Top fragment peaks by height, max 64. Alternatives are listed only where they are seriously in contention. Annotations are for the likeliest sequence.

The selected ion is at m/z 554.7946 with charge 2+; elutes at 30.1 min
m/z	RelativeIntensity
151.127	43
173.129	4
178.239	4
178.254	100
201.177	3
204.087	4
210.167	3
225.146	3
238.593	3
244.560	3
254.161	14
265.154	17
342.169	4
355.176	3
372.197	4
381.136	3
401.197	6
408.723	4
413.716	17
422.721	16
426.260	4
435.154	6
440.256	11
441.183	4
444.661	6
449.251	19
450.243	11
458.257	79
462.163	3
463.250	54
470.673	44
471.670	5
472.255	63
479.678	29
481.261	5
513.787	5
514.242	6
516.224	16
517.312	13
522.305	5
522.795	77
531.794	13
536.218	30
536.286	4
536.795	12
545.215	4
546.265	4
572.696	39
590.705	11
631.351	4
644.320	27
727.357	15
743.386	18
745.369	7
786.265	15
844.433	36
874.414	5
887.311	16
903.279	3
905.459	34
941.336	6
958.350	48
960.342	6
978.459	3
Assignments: 265.154 -> y2, 254.161 -> b2, 401.197 -> b3, 516.224 -> b4, 644.320 -> b5, 745.369 -> b6, 844.433 -> b7, 422.721 -> b7^2, 472.255 -> b8^2, 727.357 -> b6-H2O, 413.716 -> b7-H2O^2, 463.250 -> b8-H2O^2, 522.795 -> precursor-CH4SO^2
Peptide call: RPM[Oxidation]DKTVVF
Certainty: 99%
Modifications: oxidation on M3
Error: -0.0 ppm
Matched intensity: 34%
Cleavages seen: 7 of 8
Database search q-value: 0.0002
Order not fixed by the main ion series: R1-P2

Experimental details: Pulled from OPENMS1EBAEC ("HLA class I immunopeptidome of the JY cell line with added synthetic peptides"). This sample is of Homo sapiens origin. Experimental condition: strain: JY cell line. These are peptides measured without any protease digest. Fragmentation type: CID.